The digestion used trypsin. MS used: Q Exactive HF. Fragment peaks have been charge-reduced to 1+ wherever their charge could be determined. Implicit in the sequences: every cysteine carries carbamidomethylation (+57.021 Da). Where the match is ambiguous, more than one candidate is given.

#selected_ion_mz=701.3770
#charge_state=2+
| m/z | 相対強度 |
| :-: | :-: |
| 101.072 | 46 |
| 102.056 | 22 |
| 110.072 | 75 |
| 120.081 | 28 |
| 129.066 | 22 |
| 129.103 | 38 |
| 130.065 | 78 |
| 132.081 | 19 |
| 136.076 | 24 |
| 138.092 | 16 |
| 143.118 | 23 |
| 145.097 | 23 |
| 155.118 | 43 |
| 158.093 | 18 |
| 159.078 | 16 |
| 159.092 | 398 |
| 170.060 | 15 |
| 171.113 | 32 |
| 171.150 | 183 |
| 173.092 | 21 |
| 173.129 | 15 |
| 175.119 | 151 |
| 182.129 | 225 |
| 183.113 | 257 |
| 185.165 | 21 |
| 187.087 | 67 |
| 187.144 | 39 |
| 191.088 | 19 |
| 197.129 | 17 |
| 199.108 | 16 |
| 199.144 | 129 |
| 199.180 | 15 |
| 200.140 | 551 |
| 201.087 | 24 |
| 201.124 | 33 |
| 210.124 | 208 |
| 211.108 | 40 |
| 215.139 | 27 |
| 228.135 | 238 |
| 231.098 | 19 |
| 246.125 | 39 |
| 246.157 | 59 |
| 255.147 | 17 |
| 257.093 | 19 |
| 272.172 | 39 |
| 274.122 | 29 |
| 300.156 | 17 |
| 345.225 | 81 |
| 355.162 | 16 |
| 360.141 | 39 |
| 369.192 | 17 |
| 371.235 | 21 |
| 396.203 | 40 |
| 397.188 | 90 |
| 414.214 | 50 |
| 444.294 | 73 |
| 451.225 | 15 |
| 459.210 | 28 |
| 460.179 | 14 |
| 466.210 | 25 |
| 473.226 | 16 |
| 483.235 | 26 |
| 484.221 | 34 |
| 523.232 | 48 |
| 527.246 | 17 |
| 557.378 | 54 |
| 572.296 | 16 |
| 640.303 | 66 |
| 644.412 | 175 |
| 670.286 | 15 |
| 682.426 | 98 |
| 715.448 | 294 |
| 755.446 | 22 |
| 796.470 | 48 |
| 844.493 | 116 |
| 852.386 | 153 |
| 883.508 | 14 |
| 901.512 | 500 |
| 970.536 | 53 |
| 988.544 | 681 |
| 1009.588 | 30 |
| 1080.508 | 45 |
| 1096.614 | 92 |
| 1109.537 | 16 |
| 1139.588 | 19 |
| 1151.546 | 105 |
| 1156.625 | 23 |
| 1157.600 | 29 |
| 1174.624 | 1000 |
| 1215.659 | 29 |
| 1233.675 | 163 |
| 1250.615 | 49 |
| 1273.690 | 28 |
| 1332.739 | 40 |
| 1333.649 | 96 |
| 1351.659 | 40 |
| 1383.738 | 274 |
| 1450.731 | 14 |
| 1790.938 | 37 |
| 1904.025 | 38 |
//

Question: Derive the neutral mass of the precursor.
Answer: 1400.739 Da = 2 × (m/z − 1.00728).

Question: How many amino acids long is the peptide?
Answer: A total of 13 residues.

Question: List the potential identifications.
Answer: QVWSGEASLVVAR
Conf.: 0.99
Lower-ranked matches: none in contention

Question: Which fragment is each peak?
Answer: 101.072 is a1; 102.056 is immonium E; 143.118 is internal-VA-CO; 158.093 is y1-NH3; 159.078 is internal-AS; 159.092 is immonium W; 171.113 is internal-VA; 171.150 is internal-VV-CO; 173.092 is internal-EA-CO; 173.129 is internal-SL-CO; 175.119 is y1; 183.113 is internal-SL-H2O; 199.144 is internal-VV; 200.140 is a2; 201.087 is internal-EA; 201.124 is internal-SL; 210.124 is b2-H2O; 211.108 is b2-NH3; 228.135 is b2; 246.157 is y2; 345.225 is y3; 396.203 is b3-H2O; 397.188 is b3-NH3; 414.214 is b3; 444.294 is y4; 483.235 is b4-H2O; 484.221 is b4-NH3; 557.378 is y5; 644.412 is y6; 670.286 is b6-NH3; 715.448 is y7; 844.493 is y8; 883.508 is y9-H2O; 901.512 is y9; 970.536 is y10-H2O; 988.544 is y10; 1157.600 is y11-NH3; 1174.624 is y11; 1273.690 is y12